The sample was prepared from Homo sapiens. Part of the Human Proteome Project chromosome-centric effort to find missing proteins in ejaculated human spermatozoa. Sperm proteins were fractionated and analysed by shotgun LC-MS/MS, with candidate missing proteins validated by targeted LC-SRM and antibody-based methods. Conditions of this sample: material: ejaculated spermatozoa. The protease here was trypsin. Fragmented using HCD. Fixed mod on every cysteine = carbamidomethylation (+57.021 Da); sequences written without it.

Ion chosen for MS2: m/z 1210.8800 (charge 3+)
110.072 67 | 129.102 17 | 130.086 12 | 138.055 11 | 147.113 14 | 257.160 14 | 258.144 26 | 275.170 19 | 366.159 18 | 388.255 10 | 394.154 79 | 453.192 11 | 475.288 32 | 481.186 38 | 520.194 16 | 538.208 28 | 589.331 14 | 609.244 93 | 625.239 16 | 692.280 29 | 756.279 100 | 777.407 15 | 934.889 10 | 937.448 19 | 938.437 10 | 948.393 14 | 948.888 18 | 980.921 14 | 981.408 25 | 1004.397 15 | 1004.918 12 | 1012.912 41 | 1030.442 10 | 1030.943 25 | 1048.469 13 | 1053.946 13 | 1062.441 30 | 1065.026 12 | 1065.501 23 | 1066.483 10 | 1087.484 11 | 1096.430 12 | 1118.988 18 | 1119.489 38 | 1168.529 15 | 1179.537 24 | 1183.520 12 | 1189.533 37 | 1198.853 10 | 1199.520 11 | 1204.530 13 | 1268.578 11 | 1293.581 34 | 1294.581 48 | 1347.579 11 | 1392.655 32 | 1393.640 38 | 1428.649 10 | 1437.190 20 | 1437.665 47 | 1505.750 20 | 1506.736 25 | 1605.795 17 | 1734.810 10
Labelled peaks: 147.11 y1; 275.17 y2; 388.26 y3; 475.29 y4; 589.33 y5; 777.41 y7; 937.45 y8; 1065.50 y9; 1179.54 y10; 1294.58 y11; 1393.64 y12; 1506.74 y13; 1605.80 y14; 1734.81 y15; 1065.03 y19 2+; 1437.67 y25 2+; 1119.49 b20 2+; 1347.58 b24 2+; 129.10 y1-H2O; 130.09 y1-NH3; 257.16 y2-H2O; 258.14 y2-NH3; 1048.47 y9-NH3; 1428.65 y25-H2O 2+; 1004.92 b18-NH3 2+; 1053.95 b19-H2O 2+; 110.07 imm. H
ID: CIHSGAMPQNYQDSLGHEVIVN[Deamidated]NQCSTNSLQK
Certainty: more likely than not, 80%
Next best: CIHSGAMPQNYQDSLGHEVIVNN[Deamidated]QCSTNSLQK - less likely, 15%
Protein match: A-kinase anchor protein 4 (AKAP4, Q5JQC9)
Residues: 741-772
Observed mass: 3629.618 Da